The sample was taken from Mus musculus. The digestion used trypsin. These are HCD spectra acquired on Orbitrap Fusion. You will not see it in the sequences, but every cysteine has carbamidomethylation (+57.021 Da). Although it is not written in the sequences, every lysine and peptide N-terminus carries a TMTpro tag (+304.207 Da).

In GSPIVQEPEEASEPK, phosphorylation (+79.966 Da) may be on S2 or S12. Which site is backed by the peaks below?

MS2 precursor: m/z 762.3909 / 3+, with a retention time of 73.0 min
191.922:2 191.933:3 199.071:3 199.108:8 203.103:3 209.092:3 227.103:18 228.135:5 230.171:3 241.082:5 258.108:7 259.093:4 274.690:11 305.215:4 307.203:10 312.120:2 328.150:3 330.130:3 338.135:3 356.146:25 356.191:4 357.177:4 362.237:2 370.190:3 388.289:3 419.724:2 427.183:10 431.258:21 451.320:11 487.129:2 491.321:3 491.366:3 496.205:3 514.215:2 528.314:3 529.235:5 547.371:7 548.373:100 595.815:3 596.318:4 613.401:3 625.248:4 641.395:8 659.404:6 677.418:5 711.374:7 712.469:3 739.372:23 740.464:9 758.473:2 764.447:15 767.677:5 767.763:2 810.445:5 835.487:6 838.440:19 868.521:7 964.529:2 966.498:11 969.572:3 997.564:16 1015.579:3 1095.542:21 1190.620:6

The assignment to S2 agrees with b_4 at 739.372, b_5 at 838.440 and b_7 at 1095.542, while the assignment to S12 does not. site: S2 | peptide: GS[Phospho]PIVQEPEEASEPK.

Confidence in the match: 0.99
Explained peaks:
  451.320 y_1
  548.373 y_2
  274.690 y_2++
  677.418 y_3
  764.447 y_4
  835.487 y_5
  964.529 y_6
  1190.620 y_8
  595.815 y_8++
  362.237 b_1
  529.235 b_2
  739.372 b_4
  838.440 b_5
  966.498 b_6
  1095.542 b_7
  659.404 y_3-H2O
  431.258 b_2-H3PO4
  528.314 b_3-H3PO4
  641.395 b_4-H3PO4
  740.464 b_5-H3PO4
  868.521 b_6-H3PO4
  997.564 b_7-H3PO4
  711.374 a_4
  810.445 a_5
  199.108 int EP-CO
  209.092 int EP-H2O
  227.103 int EP
  228.135 int VQ
  241.082 int EE-H2O
  258.108 int QE
  259.093 int EE
  312.120 int EEA-H2O
  330.130 int EEA
  338.135 int EPE-H2O
  356.146 int EPE
  357.177 int VQE
  427.183 int PEEA
  514.215 int PEEAS
  305.215 intact tag
  596.318 y_8++ isotope